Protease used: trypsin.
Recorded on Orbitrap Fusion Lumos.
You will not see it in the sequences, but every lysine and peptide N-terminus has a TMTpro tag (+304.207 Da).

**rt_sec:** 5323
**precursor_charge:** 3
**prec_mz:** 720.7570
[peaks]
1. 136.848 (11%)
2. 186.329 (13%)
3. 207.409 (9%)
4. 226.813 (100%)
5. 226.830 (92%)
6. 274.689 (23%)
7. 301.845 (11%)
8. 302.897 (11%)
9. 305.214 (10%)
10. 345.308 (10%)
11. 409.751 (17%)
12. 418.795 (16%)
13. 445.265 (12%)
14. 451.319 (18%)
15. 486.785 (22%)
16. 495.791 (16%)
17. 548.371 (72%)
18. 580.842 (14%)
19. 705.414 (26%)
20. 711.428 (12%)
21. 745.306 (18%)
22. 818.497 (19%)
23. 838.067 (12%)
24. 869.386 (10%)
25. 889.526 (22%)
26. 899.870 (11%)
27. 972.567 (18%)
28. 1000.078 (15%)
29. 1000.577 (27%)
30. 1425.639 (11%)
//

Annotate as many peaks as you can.
274.689: y2^2
305.214: intact tag
451.319: y1
548.371: y2
705.414: b4
711.428: y3
818.497: b5
889.526: b6
972.567: b7-18
1000.577: y6

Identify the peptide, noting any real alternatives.
  LTEGIATLGAAFYPK (prob. 0.99)